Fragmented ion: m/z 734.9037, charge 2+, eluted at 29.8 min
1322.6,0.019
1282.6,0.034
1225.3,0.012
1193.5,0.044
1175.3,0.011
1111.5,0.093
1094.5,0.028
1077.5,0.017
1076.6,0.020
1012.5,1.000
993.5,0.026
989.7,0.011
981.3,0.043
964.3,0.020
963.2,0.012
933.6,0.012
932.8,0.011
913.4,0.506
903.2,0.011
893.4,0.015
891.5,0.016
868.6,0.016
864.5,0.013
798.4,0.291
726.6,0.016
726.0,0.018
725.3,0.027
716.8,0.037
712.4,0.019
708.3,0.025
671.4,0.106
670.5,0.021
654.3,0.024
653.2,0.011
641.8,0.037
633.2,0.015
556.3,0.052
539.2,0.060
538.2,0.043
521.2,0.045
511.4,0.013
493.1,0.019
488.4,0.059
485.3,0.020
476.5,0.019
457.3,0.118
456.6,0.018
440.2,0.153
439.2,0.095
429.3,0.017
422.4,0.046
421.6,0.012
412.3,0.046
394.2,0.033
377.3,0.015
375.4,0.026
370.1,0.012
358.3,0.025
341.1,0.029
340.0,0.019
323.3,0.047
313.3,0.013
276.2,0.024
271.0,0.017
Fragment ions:
| m/z | ion |
|---|---|
| 276.2 | y2 |
| 341.1 | b4-NH3 |
| 375.4 | y3 |
| 439.2 | b5-H2O |
| 440.2 | b5-NH3 |
| 457.3 | b5 or y8++ |
| 488.4 | y4 |
| 538.2 | b6-H2O |
| 539.2 | b6-NH3 |
| 641.8 | y12++ |
| 654.3 | b7-NH3 |
| 671.4 | b7 |
| 798.4 | y7 |
| 913.4 | y8 |
| 981.3 | b10 |
| 1012.5 | y9 |
| 1111.5 | y10 |
| 1193.5 | b12 |
| 1282.6 | y12 |
Matches:
1. SVGNVVDPNVLVEK (prob. 99%)
Error: -0.3 ppm | Explained intensity: 75% | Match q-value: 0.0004 | Source protein: Methionine--tRNA ligase (metG, A0A136WIV1) | Position in protein: 302-315 | Taxon: Anaerotignum neopropionicum | Precursor neutral mass: 1467.793 Da | Order taken from the database: S1-V2, G3-N4, P8-V10, E13-K14

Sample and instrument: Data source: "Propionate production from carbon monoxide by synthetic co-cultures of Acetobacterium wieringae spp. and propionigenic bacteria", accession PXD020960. Species in the dataset: Acetobacterium wieringae and Anaerotignum neopropionicum DSM 3847. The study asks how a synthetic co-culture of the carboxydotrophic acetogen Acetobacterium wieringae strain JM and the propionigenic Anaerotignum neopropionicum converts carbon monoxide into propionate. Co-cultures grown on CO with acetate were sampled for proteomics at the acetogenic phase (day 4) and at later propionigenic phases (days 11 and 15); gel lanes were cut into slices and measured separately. Recorded for this sample: strain: Acetobacterium wieringae strain JM + Anaerotignum neopropionicum DSM 3847; material: cell pellet; treatment: carbon monoxide with 20 mM acetate; medium: basal medium with 1 mM formate, 0.1 g/L yeast extract, 20 mM acetate, CO/N2/CO2 (50:30:20) headspace; time: day 15; extract: SDS lysate, in-gel trypsin digest; fraction: gel slice 1. Proteins were cut into peptides with trypsin. Tandem mass spectra were obtained on LTQ Orbitrap by means of CID fragmentation. Expect fragment mass errors of up to 0.5 m/z.